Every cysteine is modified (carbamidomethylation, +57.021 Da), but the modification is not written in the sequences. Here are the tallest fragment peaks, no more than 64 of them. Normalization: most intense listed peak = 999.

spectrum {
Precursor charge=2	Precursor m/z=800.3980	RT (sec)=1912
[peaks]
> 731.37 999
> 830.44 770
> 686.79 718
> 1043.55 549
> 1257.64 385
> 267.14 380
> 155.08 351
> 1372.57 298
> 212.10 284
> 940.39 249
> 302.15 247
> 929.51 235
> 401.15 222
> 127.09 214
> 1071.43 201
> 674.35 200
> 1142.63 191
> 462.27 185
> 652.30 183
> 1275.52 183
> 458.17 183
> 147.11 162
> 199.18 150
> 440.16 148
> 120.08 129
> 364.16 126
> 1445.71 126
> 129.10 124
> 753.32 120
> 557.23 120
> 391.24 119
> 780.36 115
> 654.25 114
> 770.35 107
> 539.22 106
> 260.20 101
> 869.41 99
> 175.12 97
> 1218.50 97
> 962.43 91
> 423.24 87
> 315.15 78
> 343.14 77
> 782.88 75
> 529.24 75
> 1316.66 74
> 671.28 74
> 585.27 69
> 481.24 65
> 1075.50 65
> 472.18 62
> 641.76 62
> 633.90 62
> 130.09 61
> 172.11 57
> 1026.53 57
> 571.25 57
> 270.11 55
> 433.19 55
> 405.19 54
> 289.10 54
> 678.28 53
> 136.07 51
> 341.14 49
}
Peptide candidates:
1) GPGMDVNVVGPDAMLK 0.99
PTMs: none; Elemental formula: C68H114N18O22S2; Monoisotopic mass: 1598.7796 Da; Precursor mass error: +1.1 ppm; Explained intensity: 61%; Backbone bonds with an ion: 13 of 15; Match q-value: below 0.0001; Protein match: AHNAK nucleoprotein (AHNAK, A0A8C0MJ24); Protein's organism: Canis lupus; Observed mass: 1598.781 Da; Order not fixed by the main ion series: G1-P2, P11-D12
Assigned peaks: 731.37 y7, 830.44 y8, 1043.55 y10, 1257.64 y12, 155.08 b2, 212.10 b3, 929.51 y9, 401.15 PGMD internal, 127.09 a2, 674.35 y6, 1142.63 y11, 462.27 y4, 458.17 b5, 147.11 y1, 440.16 b5-H2O, 1445.71 y14, 129.10 y1-H2O, 753.32 b8-NH3, 557.23 b6, 391.24 y3, 654.25 b7-NH3, 770.35 b8, 539.22 b6-H2O, 260.20 y2, 869.41 b9, 315.15 a4, 343.14 b4, 529.24 a6, 671.28 b7, 130.09 y1-NH3, 1026.53 y10-NH3, 270.11 GPD internal, 341.14 GPDA internal
Looks chimeric with: IIPGFMCQGGDFTR (2+, m/z 799.88): 175.12 y1, 423.24 y3, 652.30 y6, 780.36 y7, 940.39 y8, 1071.43 y9, 1218.50 y10, 1275.52 y11, 1372.57 y12

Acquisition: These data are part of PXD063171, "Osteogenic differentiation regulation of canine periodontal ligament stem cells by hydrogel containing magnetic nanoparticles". Taxonomy: Canis lupus lupus. The sample: material: periodontal ligament stem cells. Proteins were cut into peptides with trypsin. Instrument | Q Exactive.